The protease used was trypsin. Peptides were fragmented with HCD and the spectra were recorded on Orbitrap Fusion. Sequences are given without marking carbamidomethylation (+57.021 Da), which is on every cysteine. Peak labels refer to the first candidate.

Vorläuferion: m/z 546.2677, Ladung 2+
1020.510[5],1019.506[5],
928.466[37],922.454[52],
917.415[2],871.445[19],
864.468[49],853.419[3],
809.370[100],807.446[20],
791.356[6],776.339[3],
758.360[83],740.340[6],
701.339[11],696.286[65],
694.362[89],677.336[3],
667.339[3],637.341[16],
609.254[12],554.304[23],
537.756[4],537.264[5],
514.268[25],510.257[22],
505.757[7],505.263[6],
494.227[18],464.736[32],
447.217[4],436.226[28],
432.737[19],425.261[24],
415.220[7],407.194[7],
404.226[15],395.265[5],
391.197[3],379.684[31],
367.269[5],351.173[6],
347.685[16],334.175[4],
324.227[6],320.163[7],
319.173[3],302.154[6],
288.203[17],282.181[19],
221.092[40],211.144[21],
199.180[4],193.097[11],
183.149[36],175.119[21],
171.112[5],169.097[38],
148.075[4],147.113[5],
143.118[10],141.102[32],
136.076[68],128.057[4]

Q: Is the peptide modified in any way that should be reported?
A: Yes, as follows: oxidation on M5.

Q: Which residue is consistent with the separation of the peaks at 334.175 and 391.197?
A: The peaks are 57.022 apart, matching glycine (G) with residue mass 57.021.

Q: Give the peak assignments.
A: 175.119 [y1], 288.203 [y2], 425.261 [y3], 554.304 [y4], 701.339 [y5], 351.173 [y5 2+], 758.360 [y6], 379.684 [y6 2+], 871.445 [y7], 436.226 [y7 2+], 928.466 [y8], 464.736 [y8 2+], 221.092 [b2], 334.175 [b3], 391.197 [b4], 917.415 [b8], 637.341 [y5-CH4SO], 319.173 [y5-CH4SO 2+], 694.362 [y6-CH4SO], 347.685 [y6-CH4SO 2+], 807.446 [y7-CH4SO], 404.226 [y7-CH4SO 2+], 864.468 [y8-CH4SO], 432.737 [y8-CH4SO 2+], 740.340 [b7-CH4SO], 853.419 [b8-CH4SO], 193.097 [a2], 514.268 [p-CH4SO 2+], 537.264 [p-H2O 2+], 537.756 [p-NH3 2+], 136.076 [Imm-Y]

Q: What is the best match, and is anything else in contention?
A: {"YGLGM(ox)EHLR": "99%"}

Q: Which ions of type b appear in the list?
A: b2, b3, b4 and b8.

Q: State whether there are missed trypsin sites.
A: Missed sites: 0.

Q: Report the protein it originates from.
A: Receptor tyrosine-protein kinase erbB-2 (ERBB2, P04626), residues 343 to 351.

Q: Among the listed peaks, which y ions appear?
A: y1, y2, y3, y4, y5, y6, y7 and y8.